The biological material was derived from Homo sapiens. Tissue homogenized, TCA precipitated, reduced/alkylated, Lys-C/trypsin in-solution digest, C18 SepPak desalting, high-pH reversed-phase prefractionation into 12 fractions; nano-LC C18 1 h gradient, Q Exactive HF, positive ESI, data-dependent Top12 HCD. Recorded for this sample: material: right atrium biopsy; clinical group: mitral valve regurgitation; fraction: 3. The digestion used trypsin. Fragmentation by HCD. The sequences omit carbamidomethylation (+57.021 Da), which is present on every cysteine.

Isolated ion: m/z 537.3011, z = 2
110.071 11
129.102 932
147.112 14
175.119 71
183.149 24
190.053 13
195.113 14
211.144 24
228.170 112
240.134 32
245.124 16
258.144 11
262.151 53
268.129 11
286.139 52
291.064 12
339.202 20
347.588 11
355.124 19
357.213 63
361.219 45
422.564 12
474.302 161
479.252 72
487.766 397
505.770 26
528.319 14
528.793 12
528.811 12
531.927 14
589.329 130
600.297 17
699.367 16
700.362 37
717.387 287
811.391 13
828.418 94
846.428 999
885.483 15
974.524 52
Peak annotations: 175.119: y_1; 262.151: y_2; 361.219: y_3; 474.302: y_4; 589.329: y_5; 717.387: y_6; 846.428: y_7; 974.524: y_8; 487.766: y_8^2; 228.170: b_2; 357.213: b_3; 600.297: b_5; 245.124: y_2-NH3; 700.362: y_6-NH3; 828.418: y_7-H2O; 479.252: y_8-NH3^2; 211.144: b_2-NH3; 339.202: b_3-H2O; 240.134: KE-H2O internal; 258.144: KE internal
Rank 1: VKEQDLVSR (0.99)
Molecular formula: C45H80N14O16; Intensity explained: 68%; Backbone bonds with an ion: 8 of 8; Organism: Homo sapiens; Residues the ladder does not order: none